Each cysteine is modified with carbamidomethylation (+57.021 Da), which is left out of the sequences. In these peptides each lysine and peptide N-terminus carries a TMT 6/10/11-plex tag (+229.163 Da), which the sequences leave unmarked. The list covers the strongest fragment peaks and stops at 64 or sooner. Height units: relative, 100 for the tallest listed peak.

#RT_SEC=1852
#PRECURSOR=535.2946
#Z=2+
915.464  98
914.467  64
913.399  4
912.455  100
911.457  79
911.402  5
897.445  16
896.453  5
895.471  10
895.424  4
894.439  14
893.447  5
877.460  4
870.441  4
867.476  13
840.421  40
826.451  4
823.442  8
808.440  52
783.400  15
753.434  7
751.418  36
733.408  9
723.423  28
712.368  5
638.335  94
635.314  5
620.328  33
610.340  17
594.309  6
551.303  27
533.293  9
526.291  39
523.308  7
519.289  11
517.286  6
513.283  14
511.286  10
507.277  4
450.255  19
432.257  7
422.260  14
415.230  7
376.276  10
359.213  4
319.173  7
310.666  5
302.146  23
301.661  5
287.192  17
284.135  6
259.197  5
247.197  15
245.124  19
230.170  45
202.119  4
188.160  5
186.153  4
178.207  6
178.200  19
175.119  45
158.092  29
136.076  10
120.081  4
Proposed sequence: GYTSLGSR, probability 99%
Chemical formula: C43[13C]4H77N12[15N]O15
Monoisotopic mass: 1068.5767 Da
Precursor mass error: -1.9 ppm
Explained intensity: 50%
Cleavages seen: 7 of 7
Source protein: FAD synthase (Flad1, Q8R123)
Species: Mus musculus
Measured neutral mass: 1068.575 Da
Peaks accounted for: 638.335 b4; 808.440 b6; 230.170 whole tag; 175.119 y1; 526.291 prec-H2O²⁺; 751.418 b5; 158.092 y1-NH3; 723.423 a5; 551.303 b3; 302.146 y3-NH3; 245.124 y2-NH3; 450.255 b2; 287.192 b1; 610.340 a4; 783.400 y7; 422.260 a2; 867.476 a7; 519.289 y5; 136.076 immonium Y; 895.471 b7; 733.408 b5-H2O; 533.293 b3-H2O; 432.257 y4; 319.173 y3; 415.230 y4-NH3; 523.308 a3; 259.197 a1; 877.460 b7-H2O

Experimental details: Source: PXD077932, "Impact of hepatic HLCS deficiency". Sample from Mus musculus. Experimental condition: run type: fraction series; material: liver; genotype: Hlcs floxed; time: 24 h fasted; tmt mix: eGFP-injected control and iCre-injected Hlcs liver knockout; fraction: 16. Proteins were proteolysed with trypsin. The measurements used Orbitrap Fusion Lumos as the mass spectrometer and HCD for fragmentation.